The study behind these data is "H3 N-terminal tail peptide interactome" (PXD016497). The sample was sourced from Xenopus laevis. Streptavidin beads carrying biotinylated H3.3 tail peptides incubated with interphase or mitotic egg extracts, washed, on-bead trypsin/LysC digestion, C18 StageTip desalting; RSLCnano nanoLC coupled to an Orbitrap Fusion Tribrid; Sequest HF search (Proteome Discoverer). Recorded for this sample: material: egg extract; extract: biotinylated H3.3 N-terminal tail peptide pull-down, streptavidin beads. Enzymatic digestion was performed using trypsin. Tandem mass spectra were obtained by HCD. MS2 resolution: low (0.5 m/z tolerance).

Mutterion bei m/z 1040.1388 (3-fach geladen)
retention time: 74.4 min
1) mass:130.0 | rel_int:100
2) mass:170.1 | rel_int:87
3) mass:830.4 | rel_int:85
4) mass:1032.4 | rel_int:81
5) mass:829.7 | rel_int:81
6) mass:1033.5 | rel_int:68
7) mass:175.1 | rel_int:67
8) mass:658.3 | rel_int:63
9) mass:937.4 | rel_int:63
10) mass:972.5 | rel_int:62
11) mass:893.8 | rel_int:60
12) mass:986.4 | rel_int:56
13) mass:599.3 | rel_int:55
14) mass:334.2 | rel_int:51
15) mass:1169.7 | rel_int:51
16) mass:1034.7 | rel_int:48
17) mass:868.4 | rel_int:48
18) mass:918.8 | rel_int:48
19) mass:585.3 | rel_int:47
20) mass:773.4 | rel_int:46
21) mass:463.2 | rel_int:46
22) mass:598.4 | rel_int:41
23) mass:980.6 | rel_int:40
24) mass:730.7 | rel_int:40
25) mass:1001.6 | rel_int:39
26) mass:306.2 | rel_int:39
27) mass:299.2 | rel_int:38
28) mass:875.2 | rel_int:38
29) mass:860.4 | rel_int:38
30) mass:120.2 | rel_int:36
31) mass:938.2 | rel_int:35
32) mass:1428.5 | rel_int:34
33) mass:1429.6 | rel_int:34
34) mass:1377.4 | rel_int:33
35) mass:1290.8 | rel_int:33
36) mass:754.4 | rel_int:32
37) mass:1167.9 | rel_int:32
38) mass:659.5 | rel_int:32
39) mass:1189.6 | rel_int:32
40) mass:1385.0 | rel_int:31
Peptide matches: no peptide assigned
Measured neutral mass: 3117.395 Da